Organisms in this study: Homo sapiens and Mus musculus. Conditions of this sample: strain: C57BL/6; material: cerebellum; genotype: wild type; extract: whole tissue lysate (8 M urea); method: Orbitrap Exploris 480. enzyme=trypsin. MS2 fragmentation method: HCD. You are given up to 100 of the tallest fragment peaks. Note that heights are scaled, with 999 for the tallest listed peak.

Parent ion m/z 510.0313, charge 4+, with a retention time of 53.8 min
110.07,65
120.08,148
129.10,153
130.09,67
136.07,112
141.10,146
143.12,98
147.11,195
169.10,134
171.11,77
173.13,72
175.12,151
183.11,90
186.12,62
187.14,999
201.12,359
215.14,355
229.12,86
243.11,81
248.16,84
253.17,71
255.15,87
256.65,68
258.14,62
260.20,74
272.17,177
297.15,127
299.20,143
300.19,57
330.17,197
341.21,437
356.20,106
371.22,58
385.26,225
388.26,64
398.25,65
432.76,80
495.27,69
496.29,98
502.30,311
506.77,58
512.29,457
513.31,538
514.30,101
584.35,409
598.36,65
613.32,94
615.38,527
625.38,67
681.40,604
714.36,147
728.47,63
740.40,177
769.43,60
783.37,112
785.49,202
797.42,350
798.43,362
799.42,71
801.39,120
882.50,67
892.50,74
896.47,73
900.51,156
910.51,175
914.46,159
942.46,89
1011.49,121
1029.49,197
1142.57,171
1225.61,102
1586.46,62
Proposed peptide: TLDISNNRLESLPAQLPR
Probability: 0.99
Chemical formula: C87H149N27O29; Matched intensity: 40%; Bond coverage: 9 of 17; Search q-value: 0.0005; Protein: Oligodendrocyte-myelin glycoprotein (Omg, Q63912); Organism: Mus musculus; Neutral mass: 2036.096 Da; Residues whose order the peaks leave open: T1-L2, I4-R8, L9-L12
What each peak is: 175.12: y(1) | 187.14: a(2) | 215.14: b(2) | 255.15: y(2)-NH3 | 272.17: y(2) | 297.15: internal-PAQ | 330.17: b(3) | 341.21: y(6)++ | 385.26: y(3) | 432.76: y(8)-NH3++ | 496.29: y(4)-NH3 | 513.31: y(4) | 584.35: y(5) | 613.32: b(11)-H2O++ | 681.40: y(6) | 914.46: b(8) | 1225.61: b(11)-H2O
Apparently also in the isolation window: LRQNLDGLLNQLK/3 at m/z 508.97, with 147.11: y(1) | 260.20: y(2) | 388.26: y(3) | 398.25: b(3) | 502.30: y(4) | 512.29: b(4) | 615.38: y(5) | 625.38: b(5) | 728.47: y(6) | 740.40: b(6) | 785.49: y(7) | 797.42: b(7) | 900.51: y(8) | 910.51: b(8)